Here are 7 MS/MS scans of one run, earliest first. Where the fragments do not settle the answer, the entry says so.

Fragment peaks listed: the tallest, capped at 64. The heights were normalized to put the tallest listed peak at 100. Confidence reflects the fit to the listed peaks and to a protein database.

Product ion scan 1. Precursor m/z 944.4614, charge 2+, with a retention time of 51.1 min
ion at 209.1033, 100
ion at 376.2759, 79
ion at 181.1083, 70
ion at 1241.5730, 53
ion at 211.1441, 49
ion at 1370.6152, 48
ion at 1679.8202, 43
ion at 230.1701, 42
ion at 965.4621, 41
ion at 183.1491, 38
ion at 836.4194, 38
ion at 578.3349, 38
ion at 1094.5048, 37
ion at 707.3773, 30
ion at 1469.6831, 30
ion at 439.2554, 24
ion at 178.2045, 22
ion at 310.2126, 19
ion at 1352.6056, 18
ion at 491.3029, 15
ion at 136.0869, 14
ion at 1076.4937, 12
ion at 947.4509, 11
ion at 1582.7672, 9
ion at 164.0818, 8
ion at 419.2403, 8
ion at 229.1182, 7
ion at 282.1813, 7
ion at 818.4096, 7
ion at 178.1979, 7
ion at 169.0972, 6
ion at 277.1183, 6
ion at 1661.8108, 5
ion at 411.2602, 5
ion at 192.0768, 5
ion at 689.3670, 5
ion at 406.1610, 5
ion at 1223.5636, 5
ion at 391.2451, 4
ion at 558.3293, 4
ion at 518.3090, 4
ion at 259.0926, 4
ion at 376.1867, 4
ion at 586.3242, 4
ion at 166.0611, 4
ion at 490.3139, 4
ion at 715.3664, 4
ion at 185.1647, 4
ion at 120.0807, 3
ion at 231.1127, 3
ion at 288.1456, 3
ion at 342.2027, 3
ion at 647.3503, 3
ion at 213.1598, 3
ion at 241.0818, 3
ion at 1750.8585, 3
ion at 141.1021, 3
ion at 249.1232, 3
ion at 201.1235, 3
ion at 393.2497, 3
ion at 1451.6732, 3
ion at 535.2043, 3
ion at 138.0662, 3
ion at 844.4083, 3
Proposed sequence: HAPLVEFEEEESDK(+229.16) - 99%
Ions assigned: Imm-F = 120.0807, int(AP-CO) = 141.1021, int(AP) = 169.0972, a2 = 181.1083, int(PL-CO) = 183.1491, int(LV-CO) = 185.1647, int(VE-CO) = 201.1235, b2 = 209.1033, int(PL) = 211.1441, int(LV) = 213.1598, int(VE) = 229.1182, cleaved tag = 230.1701, int(EE-H2O) = 241.0818, int(EF-CO) = 249.1232, int(EE) = 259.0926, int(EF) = 277.1183, int(APL) = 282.1813, b3-H2O = 288.1456, int(PLV) = 310.2126, int(LVE) = 342.2027, int(VEF) = 376.1867, y1 = 376.2759, a4 = 391.2451, int(EFE) = 406.1610, b4 = 419.2403, int(PLVE) = 439.2554, a5 = 490.3139, y2 = 491.3029, b5 = 518.3090, int(EFEE) = 535.2043, y3 = 578.3349, int(PLVEF) = 586.3242, b6 = 647.3503, y4-H2O = 689.3670, y4 = 707.3773, int(PLVEFE) = 715.3664, y5-H2O = 818.4096, y5 = 836.4194, y6-H2O = 947.4509, y6 = 965.4621, y7-H2O = 1076.4937, y7 = 1094.5048, y8-H2O = 1223.5636, y8 = 1241.5730, y9-H2O = 1352.6056, y9 = 1370.6152, y10-H2O = 1451.6732, y10 = 1469.6831, y11 = 1582.7672, y12-H2O = 1661.8108, y12 = 1679.8202, y13 = 1750.8585

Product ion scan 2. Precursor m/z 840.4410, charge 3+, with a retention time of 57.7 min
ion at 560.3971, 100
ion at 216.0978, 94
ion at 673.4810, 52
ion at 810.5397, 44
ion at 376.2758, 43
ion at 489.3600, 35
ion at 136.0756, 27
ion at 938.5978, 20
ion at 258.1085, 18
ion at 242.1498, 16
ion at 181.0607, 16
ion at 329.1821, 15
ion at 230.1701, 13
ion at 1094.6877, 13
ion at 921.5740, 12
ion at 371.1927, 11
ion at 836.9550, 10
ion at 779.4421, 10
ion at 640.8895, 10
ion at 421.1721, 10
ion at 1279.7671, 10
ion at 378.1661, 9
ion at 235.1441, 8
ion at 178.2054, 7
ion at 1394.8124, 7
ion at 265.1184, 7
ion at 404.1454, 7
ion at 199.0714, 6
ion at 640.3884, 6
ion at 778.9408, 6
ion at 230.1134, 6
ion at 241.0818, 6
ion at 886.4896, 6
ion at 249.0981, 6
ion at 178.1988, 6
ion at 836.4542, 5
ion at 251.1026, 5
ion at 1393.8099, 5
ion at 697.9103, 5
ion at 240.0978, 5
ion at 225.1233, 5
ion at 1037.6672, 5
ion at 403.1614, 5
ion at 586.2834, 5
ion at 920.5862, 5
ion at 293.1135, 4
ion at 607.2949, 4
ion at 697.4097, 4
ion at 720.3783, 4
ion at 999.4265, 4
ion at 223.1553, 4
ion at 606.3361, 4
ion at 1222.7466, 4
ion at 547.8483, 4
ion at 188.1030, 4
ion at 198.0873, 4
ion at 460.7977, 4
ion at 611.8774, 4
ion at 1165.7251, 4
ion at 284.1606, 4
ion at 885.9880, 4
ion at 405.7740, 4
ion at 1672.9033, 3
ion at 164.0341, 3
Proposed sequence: SQIQEYVDYNGGAGVQHIALK(+229.16) - 99%
Ions assigned: Imm-Y = 136.0756, a2 = 188.1030, b2-H2O = 198.0873, b2-NH3 = 199.0714, b2 = 216.0978, int(QE-CO) = 230.1134, cleaved tag = 230.1701, int(QE-H2O) = 240.0978, int(QI) = 242.1498, int(QE) = 258.1085, int(EY-CO) = 265.1184, int(EY) = 293.1135, b3 = 329.1821, int(IQE) = 371.1927, y1 = 376.2758, int(YVD) = 378.1661, int(QEY-H2O) = 403.1614, y5^2 = 405.7740, int(QEY) = 421.1721, y2 = 489.3600, y8^2 = 547.8483, y3 = 560.3971, b5 = 586.2834, y10^2 = 611.8774, y11^2 = 640.3884, y4 = 673.4810, y12^2 = 697.4097, y12^2 iso1 = 697.9103, y13^2 = 778.9408, y13^2 iso1 = 779.4421, y5 = 810.5397, y14^2 = 836.4542, y14^2 iso1 = 836.9550, y15^2 = 885.9880, y15^2 iso1 = 886.4896, y6-NH3 = 921.5740, y6 = 938.5978, y7 = 1037.6672, y8 = 1094.6877, y9 = 1165.7251, y10 = 1222.7466, y11 = 1279.7671, y12 = 1393.8099, y12 iso1 = 1394.8124

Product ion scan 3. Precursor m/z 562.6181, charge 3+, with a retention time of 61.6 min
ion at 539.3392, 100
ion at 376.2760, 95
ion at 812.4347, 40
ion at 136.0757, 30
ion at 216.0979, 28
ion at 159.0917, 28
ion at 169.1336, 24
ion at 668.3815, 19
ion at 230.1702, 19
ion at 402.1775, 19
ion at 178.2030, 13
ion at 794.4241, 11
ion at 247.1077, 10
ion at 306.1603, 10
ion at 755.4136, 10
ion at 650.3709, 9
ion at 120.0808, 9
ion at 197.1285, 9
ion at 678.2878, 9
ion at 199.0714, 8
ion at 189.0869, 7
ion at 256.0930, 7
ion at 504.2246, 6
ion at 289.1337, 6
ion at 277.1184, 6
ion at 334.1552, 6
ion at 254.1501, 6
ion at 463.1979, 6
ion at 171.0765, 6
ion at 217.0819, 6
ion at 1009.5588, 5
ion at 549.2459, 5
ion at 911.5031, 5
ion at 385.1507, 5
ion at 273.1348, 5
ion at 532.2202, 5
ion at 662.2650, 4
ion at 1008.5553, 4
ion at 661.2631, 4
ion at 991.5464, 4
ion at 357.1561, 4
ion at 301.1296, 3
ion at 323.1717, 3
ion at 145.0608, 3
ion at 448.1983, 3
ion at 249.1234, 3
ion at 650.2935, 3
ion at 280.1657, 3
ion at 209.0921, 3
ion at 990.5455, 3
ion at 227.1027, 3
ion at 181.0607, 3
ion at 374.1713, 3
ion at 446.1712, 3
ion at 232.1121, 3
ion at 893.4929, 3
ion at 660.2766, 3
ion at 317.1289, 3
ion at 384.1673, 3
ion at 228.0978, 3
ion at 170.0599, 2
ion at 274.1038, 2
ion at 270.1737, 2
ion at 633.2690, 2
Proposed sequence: TNWFEPVGSEYK(+229.16) - 99%
Ions assigned: Imm-F = 120.0808, Imm-Y = 136.0757, int(GS) = 145.0608, Imm-W = 159.0917, int(PV-CO) = 169.1336, int(SE-CO) = 189.0869, int(PV) = 197.1285, b2-NH3 = 199.0714, int(EP-H2O) = 209.0921, b2 = 216.0979, int(SE) = 217.0819, int(EP) = 227.1027, cleaved tag = 230.1702, int(FE-CO) = 249.1234, int(PVG) = 254.1501, int(GSE-H2O) = 256.0930, y2^2 = 270.1737, int(NW-CO) = 273.1348, int(GSE) = 274.1038, int(FE) = 277.1184, int(NW) = 301.1296, int(WF-CO) = 306.1603, int(WF) = 334.1552, int(FEP) = 374.1713, y1 = 376.2760, b3-H2O = 384.1673, b3-NH3 = 385.1507, b3 = 402.1775, int(NWF) = 448.1983, int(WFE) = 463.1979, b4-NH3 = 532.2202, y2 = 539.3392, b4 = 549.2459, a5 = 650.2935, y3-H2O = 650.3709, b5-H2O = 660.2766, b5-NH3 = 661.2631, y3 = 668.3815, b5 = 678.2878, y4 = 755.4136, y5-H2O = 794.4241, y5 = 812.4347, y6-H2O = 893.4929, y6 = 911.5031, y7-H2O = 990.5455, y7-H2O iso1 = 991.5464, y7 = 1008.5553

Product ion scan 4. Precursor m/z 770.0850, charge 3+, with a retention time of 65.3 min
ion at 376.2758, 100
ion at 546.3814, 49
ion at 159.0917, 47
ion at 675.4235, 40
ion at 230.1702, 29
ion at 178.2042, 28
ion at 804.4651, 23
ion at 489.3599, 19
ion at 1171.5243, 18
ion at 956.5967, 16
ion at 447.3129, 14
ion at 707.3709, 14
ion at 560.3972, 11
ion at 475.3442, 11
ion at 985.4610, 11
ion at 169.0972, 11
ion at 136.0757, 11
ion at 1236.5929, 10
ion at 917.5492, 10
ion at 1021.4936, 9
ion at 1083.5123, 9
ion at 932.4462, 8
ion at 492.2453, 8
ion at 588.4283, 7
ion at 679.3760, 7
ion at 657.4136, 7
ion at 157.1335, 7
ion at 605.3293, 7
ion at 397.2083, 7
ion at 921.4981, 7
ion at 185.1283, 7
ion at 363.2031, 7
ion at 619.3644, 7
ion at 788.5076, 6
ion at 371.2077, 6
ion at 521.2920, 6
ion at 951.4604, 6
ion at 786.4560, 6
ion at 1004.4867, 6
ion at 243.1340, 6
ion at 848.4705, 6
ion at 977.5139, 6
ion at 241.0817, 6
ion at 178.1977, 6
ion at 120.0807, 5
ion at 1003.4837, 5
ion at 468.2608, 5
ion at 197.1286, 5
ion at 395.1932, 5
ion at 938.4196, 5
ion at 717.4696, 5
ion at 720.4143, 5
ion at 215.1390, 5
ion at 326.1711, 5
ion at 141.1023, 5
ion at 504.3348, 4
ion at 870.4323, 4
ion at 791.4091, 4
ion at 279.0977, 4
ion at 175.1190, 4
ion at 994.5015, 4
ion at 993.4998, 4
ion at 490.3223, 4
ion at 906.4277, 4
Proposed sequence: IAWPPPAELGGSGSALEEGIK(+229.16) - 90%
Ions assigned: int(PA-CO) = 141.1023, a2 = 157.1335, Imm-W = 159.0917, int(PA) = 169.0972, b2 = 185.1283, int(EL-CO) = 215.1390, cleaved tag = 230.1702, int(EL) = 243.1340, int(PPPA) = 363.2031, b3 = 371.2077, y1 = 376.2758, int(PPAE) = 395.1932, b4 = 468.2608, y2 = 489.3599, int(PPPAE) = 492.2453, y3 = 546.3814, int(PPPAEL) = 605.3293, y4-H2O = 657.4136, y4 = 675.4235, y5-H2O = 786.4560, y5 = 804.4651, y6 = 917.5492

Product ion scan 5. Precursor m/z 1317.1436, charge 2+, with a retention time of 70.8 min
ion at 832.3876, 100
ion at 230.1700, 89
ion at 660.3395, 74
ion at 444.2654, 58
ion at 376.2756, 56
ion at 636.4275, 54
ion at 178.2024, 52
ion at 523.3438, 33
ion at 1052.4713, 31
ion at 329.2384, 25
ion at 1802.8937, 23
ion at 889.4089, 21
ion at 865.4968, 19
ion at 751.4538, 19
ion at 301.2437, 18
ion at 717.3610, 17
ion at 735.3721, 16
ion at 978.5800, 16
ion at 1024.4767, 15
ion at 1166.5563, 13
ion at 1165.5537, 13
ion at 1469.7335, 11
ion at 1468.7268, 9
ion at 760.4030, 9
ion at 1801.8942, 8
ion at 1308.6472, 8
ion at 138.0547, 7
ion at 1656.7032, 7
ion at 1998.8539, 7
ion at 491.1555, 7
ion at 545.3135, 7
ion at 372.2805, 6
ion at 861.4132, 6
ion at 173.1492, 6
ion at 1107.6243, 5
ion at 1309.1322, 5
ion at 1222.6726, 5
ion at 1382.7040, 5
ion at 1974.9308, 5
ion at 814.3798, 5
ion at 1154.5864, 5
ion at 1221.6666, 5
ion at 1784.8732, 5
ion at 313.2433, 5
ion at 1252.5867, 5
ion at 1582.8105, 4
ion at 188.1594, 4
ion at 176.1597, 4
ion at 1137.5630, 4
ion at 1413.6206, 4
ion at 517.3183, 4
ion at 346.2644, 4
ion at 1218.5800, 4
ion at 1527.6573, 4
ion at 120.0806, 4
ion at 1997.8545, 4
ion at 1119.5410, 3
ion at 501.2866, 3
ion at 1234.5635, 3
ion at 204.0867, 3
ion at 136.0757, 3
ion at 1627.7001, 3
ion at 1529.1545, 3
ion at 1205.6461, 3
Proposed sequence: (+229.16)-VDTDGN(+0.98)GYISC(+57.02)NELNDLFK(+229.16) - 99%
Ions assigned: Imm-F = 120.0806, Imm-Y = 136.0757, cleaved tag = 230.1700, a1 = 301.2437, b1 = 329.2384, y1 = 376.2756, b2 = 444.2654, int(SC(+57.02)NE) = 491.1555, a3 = 517.3183, y2 = 523.3438, b3 = 545.3135, y3 = 636.4275, b4 = 660.3395, b5 = 717.3610, y4 = 751.4538, b6-H2O = 814.3798, b6 = 832.3876, a7 = 861.4132, y5 = 865.4968, b7 = 889.4089, y6 = 978.5800, a8 = 1024.4767, b8 = 1052.4713, y7 = 1107.6243, a9 = 1137.5630, b9 = 1165.5537, b9 iso1 = 1166.5563, y8 = 1221.6666, y8 iso1 = 1222.6726, b10 = 1252.5867, y10 = 1468.7268, y10 iso1 = 1469.7335, y13-NH3 = 1784.8732, y13 = 1801.8942, b16 = 1997.8545, b16 iso1 = 1998.8539

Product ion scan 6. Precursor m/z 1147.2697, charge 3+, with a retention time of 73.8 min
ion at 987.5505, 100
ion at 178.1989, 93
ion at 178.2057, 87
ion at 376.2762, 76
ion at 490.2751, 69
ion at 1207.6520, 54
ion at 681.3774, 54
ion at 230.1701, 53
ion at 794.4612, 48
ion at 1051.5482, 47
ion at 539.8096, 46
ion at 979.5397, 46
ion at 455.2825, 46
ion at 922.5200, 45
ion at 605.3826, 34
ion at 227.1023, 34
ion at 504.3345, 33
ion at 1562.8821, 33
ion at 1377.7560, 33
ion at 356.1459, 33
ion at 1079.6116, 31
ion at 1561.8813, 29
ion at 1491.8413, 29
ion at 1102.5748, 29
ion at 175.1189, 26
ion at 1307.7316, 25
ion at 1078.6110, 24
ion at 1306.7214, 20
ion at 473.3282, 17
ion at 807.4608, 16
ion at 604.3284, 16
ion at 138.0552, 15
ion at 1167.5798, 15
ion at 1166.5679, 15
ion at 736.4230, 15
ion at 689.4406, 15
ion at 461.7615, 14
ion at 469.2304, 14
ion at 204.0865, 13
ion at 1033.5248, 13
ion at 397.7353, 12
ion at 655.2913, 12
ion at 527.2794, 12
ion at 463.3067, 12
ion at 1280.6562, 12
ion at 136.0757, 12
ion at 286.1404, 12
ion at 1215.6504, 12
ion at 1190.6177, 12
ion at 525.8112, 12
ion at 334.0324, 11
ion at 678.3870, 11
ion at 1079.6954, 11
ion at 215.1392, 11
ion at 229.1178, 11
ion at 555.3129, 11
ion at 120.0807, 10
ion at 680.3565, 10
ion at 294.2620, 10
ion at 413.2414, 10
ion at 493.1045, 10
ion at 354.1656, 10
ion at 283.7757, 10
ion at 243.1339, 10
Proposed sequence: (+229.16)-GPAPELQGVEVALAPEELELDPM(+15.99)AMTQK(+229.16) with an M+2 precursor - 95%
Ions assigned: cleaved tag = 230.1701, int(GVE) = 286.1404, int(PEE) = 356.1459, y1 = 376.2762, int(EVAL) = 413.2414, b3 = 455.2825, int(PEEL) = 469.2304, y2 = 504.3345, y3 = 605.3826, b5 = 681.3774, y4 = 736.4230, b6 = 794.4612, y5 = 807.4608, b7 = 922.5200, b8 = 979.5397, y7-CH4SO = 987.5505, y7 = 1051.5482, b9 = 1078.6110, b9 iso1 = 1079.6116, y8-CH4SO = 1102.5748, y8 = 1166.5679, y8 iso1 = 1167.5798, b10-NH3 = 1190.6177, b10 = 1207.6520, b11 = 1306.7214, b11 iso1 = 1307.7316, b12 = 1377.7560, b14 = 1561.8813, b14 iso1 = 1562.8821

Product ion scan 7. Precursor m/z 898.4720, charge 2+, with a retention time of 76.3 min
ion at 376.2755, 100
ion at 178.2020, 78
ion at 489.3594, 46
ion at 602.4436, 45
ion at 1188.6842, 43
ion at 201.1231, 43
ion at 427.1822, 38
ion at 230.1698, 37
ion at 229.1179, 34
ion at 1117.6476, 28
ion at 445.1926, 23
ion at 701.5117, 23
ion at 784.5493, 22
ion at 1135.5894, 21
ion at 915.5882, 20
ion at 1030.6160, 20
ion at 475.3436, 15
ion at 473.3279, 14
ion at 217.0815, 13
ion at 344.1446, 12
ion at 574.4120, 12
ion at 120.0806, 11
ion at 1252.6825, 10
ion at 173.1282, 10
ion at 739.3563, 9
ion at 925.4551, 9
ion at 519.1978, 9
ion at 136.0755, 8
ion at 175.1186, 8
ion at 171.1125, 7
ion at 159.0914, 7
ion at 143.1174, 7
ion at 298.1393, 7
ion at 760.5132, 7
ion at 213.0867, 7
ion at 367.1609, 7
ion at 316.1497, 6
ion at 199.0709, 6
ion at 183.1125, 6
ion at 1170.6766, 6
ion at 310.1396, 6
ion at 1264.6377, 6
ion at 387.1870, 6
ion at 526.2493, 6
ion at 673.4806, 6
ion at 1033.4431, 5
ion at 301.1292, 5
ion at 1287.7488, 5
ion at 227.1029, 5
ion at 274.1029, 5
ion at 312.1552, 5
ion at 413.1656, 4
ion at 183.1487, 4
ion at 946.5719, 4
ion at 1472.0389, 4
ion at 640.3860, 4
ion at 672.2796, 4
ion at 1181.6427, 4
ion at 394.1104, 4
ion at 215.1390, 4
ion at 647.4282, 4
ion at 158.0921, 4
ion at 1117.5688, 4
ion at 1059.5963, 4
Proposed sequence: DLDTVASDM(+15.99)MVLLK(+229.16) - 55%; DLDTVASDMM(+15.99)VLLK(+229.16) - 45%
Ions assigned (best match): int(VA-CO) = 143.1174, int(VA) = 171.1125, int(DT-H2O) = 199.0709, a2 = 201.1231, int(DT) = 217.0815, b2 = 229.1179, cleaved tag = 230.1698, int(ASD) = 274.1029, a3 = 316.1497, b3 = 344.1446, y1 = 376.2755, int(DTVA) = 387.1870, int(DM(+15.99)M) = 394.1104, b4-H2O = 427.1822, b4 = 445.1926, y2 = 489.3594, b5-H2O = 526.2493, y3 = 602.4436, y4 = 701.5117, y6-CH4SO = 915.5882, y7-CH4SO = 1030.6160, y8-CH4SO = 1117.6476, y8 = 1181.6427, y9-CH4SO = 1188.6842, y9 = 1252.6825, y10-CH4SO = 1287.7488

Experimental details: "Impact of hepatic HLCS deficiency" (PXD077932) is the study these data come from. The sample was sourced from Mus musculus. The proteins underwent trypsin digestion. Acquired on Orbitrap Fusion Lumos with HCD.